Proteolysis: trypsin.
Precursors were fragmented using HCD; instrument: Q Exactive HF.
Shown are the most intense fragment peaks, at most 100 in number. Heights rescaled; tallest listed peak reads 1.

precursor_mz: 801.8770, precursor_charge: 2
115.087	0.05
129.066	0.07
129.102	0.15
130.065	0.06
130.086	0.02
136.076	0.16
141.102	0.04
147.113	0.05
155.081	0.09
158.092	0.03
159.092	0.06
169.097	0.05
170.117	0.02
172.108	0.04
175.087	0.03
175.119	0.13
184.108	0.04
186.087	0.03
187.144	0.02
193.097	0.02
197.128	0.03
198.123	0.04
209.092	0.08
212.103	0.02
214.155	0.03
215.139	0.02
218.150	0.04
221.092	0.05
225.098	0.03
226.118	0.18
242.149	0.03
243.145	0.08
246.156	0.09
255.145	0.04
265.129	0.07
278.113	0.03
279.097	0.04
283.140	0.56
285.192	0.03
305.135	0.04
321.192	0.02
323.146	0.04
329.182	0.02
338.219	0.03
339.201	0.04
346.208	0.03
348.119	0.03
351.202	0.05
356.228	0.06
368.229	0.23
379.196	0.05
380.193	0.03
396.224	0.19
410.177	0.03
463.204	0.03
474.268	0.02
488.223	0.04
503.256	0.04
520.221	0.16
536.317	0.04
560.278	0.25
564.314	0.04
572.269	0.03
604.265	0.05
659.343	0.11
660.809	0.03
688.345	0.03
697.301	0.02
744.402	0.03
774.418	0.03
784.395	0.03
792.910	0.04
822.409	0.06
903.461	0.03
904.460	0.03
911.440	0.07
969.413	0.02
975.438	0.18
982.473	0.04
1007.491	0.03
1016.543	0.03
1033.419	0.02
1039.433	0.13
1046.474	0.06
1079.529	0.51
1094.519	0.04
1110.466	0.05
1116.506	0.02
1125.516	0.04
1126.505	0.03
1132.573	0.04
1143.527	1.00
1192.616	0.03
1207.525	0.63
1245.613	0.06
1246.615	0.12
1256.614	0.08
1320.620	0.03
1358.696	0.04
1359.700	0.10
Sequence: GPQLPAPNMLM[Oxidation]M[Oxidation]DR (confidence 0.80); GPQLPAPNM[Oxidation]LM[Oxidation]MDR (confidence 0.10); GPQLPAPNM[Oxidation]LMM[Oxidation]DR (confidence 0.05)
The site of the modification is ambiguous.
Interpreted peaks (best match): {"175.119": "y1", "697.301": "y5", "1039.433": "y8", "520.221": "y8²⁺", "1110.466": "y9", "1207.525": "y10", "604.265": "y10²⁺", "1320.620": "y11", "660.809": "y11²⁺", "155.081": "b2", "283.140": "b3", "396.224": "b4", "564.314": "b6", "158.092": "y1-NH3", "975.438": "y8-CH4SO", "488.223": "y8-CH4SO²⁺", "1046.474": "y9-CH4SO", "1143.527": "y10-CH4SO", "572.269": "y10-CH4SO²⁺", "1256.614": "y11-CH4SO", "265.129": "b3-H2O", "379.196": "b4-NH3", "255.145": "a3", "368.229": "a4", "536.317": "a6", "339.201": "PQL internal", "380.193": "PAPN internal"}